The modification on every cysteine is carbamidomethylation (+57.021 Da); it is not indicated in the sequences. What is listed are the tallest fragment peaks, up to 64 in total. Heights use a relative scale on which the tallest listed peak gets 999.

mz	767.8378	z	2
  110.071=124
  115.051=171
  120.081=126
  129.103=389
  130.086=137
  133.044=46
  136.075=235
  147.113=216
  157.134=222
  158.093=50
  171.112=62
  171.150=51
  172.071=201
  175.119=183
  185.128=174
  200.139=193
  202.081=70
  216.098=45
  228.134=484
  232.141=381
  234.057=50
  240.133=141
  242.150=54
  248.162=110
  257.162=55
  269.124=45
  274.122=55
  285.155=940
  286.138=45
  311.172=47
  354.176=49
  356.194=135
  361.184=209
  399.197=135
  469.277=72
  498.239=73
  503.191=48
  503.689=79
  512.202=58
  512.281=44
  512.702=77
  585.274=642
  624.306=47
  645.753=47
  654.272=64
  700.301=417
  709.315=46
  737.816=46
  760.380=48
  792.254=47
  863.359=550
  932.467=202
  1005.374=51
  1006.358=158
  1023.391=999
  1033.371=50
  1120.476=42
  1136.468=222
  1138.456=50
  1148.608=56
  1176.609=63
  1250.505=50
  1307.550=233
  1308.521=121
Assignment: (+43.01)-ALGNICYDSHEGR
Conf.: confident
PTMs: carbamylation on the N-terminus; Molecular formula: C62H95N21O23S; Explained intensity: 70%; From protein: Rap1 GTPase-GDP dissociation stimulator 1 (RAP1GDS1, P52306); Location: 112-124; Species: Homo sapiens
Assignments:
* 110.07 = immonium H
* 115.05 = b1
* 133.04 = immonium C(cam)
* 136.08 = immonium Y
* 158.09 = y1-NH3
* 171.11 = internal LG
* 172.07 = internal GN
* 175.12 = y1
* 200.14 = a2
* 228.13 = b2
* 232.14 = y2
* 257.16 = a3
* 274.12 = internal IC
* 285.16 = b3
* 361.18 = y3
* 399.20 = b4
* 498.24 = y4
* 503.19 = y8-H2O++
* 503.69 = y8-NH3++
* 512.20 = y8++
* 512.28 = b5
* 585.27 = y5
* 645.75 = y11-NH3++
* 654.27 = y11++
* 700.30 = y6
* 863.36 = y7
* 1005.37 = y8-H2O
* 1006.36 = y8-NH3
* 1023.39 = y8
* 1136.47 = y9
* 1250.51 = y10
* 1307.55 = y11

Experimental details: Material from Homo sapiens was analysed. The sample: material: lung tissue; clinical group: lung squamous cell carcinoma tumor; method: label-free LC-MS/MS, Q Exactive, basic reversed-phase fractionation; fraction: bRPLC fraction 06. The protease here was trypsin. The data were collected using HCD fragmentation.